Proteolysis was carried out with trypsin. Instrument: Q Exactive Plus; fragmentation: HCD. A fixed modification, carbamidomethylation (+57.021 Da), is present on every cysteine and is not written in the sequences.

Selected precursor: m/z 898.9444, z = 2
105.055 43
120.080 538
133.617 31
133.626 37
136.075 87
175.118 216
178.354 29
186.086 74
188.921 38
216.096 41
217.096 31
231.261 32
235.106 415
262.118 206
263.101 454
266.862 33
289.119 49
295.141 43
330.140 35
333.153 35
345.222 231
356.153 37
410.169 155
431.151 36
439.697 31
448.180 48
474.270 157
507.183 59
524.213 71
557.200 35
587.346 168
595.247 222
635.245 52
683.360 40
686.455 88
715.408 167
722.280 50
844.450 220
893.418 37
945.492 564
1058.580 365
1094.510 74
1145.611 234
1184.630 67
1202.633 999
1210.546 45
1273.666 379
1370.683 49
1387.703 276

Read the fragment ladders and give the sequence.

Taking the precursor at m/z 898.9444 with its charge of 2+, we get a neutral mass of 1795.874 Da.

y series, read from the C-terminus, beginning at water plus a proton (19.018):
y1 175.118: +156.100 = R
y3 345.222: +170.104 = a gap that fits A + V, or G + L/I (order open)
y4 474.270: +129.048 = E
y5 587.346: +113.076 = L/I
y6 715.408: +128.062 = Q
y7 844.450: +129.042 = E
y8 945.492: +101.042 = T
y9 1058.580: +113.088 = L/I
y10 1145.611: +87.031 = S
y11 1202.633: +57.022 = G
y12 1273.666: +71.033 = A
y13 1387.703: +114.037 = N
Remaining mass between the last y ion and MH+: 409.18 = residues not identified by this step

b series, N-terminal end first, starting from the mass of a proton (1.007):
b2 263.101: +262.094 = a gap that fits D + F, or M + M (order open)
b3 410.169: +147.068 = F
b4 524.213: +114.044 = N
b5 595.247: +71.034 = A
b ion 1210.546: +615.299 = residues not identified by this step

These steps get as far as {262.094}FNAGSLTEQLE{170.104}R, leaving the gaps open. Each L may be isoleucine.

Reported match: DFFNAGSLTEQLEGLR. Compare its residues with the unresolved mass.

262.094: DF, 262.095 by calculation
170.104: GL, 170.106 by calculation
Its calculated mass is 1795.874 Da, and the precursor gives 1795.874.

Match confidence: 0.99
Peak labels:
mz,ion
175.118,y1
345.222,y3
474.270,y4
587.346,y5
715.408,y6
844.450,y7
945.492,y8
1058.580,y9
1145.611,y10
1202.633,y11
1273.666,y12
1387.703,y13
263.101,b2
410.169,b3
524.213,b4
595.247,b5
1210.546,b11
1184.630,y11-H2O
1370.683,y13-NH3
507.183,b4-NH3
635.245,b6-NH3
722.280,b7-NH3
235.106,a2
186.086,int(NA)
216.096,int(AGS)
262.118,int(FN)
295.141,int(FF)
330.140,int(NAGS)
333.153,int(FNA)
120.080,immonium F